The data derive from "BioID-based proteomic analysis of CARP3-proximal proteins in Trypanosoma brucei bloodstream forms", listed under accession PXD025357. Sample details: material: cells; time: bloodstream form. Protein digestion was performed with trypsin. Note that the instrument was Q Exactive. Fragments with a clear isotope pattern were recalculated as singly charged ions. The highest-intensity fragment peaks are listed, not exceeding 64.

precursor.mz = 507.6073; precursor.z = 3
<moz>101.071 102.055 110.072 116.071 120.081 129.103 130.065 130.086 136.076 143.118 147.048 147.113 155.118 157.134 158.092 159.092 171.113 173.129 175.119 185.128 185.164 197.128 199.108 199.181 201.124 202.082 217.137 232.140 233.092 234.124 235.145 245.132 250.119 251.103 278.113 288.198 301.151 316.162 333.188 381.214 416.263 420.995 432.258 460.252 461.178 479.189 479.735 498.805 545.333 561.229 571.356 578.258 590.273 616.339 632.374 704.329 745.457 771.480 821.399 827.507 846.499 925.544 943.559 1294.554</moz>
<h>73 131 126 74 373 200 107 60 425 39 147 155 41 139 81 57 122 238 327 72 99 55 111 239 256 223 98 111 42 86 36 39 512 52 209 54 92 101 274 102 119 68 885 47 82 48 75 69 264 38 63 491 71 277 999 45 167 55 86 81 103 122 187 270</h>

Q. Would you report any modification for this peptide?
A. Nope.

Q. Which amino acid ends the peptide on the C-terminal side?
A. Arginine, i.e. R.

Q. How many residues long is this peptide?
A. Its length is 14 residues.

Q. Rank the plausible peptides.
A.
1. NYSNVPTISIVTGR - very high

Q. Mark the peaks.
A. {"Imm-Y": 136.076, "y1-NH3": 158.092, "internal PT-CO": 171.113, "internal IS-CO": 173.129, "y1": 175.119, "internal VP": 197.128, "internal PT": 199.108, "internal IS": 201.124, "internal SN": 202.082, "y2": 232.140, "internal YS-H2O": 233.092, "a2": 250.119, "internal YS": 251.103, "b2": 278.113, "internal SNV": 301.151, "y3-NH3": 316.162, "y3": 333.188, "y4": 432.258, "b4-H2O": 461.178, "b4": 479.189, "b5-NH3": 561.229, "b5": 578.258, "y6": 632.374, "y7": 745.457, "y8": 846.499, "y9-H2O": 925.544, "y9": 943.559}

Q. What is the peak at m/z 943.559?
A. Ion y9 is the peak at m/z 943.559: the last 9 residues (PTISIVTGR), charge 1+.

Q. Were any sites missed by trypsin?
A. The peptide contains none.